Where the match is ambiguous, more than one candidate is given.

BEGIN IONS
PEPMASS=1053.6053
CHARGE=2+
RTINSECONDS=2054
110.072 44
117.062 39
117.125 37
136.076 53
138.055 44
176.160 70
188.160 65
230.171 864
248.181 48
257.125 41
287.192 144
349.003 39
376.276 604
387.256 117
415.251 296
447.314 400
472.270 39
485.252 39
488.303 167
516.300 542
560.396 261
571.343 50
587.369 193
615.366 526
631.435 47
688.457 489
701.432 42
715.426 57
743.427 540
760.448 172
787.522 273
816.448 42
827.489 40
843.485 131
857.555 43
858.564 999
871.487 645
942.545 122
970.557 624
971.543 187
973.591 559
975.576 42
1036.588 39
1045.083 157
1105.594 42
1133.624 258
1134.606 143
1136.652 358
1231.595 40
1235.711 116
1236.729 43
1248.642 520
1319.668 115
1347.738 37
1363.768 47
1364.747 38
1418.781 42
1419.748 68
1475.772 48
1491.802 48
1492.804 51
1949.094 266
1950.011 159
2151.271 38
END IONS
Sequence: (+229.16)-GQTVQQVYN(+0.98)AVGALAK(+229.16), probability 99%
Elemental formula: C88[13C]8H158N22[15N]2O28
Mass error: +3.5 ppm
Measured neutral mass: 2105.196 Da
Order taken from the database: none
What each peak is:
y7: 858.564
intact tag: 230.171
b6: 871.487
b7: 970.557
y1: 376.276
y8: 973.591
b3: 516.300
b5: 743.427
b4: 615.366
b9: 1248.642
y5: 688.457
y2: 447.314
y9: 1136.652
b2: 415.251
y6: 787.522
y3: 560.396
b8: 1133.624
a4: 587.369
a3: 488.303
precursor-NH3^2+: 1045.083
b1: 287.192
a6: 843.485
a2: 387.256
y10: 1235.711
b10: 1319.668
imm(Y): 136.076
b12: 1475.772
y11: 1363.768
y4: 631.435
int. QQ: 257.125

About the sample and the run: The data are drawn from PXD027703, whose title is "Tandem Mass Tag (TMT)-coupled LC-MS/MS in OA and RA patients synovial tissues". Organism(s): Homo sapiens. Sample details: run type: fraction series; material: synovial tissue; mixed groups: rheumatoid arthritis pools and osteoarthritis pools; extract: high pH reversed-phase peptide fraction. For digestion, trypsin was used. Fragmentation by HCD; spectra measured on Q Exactive.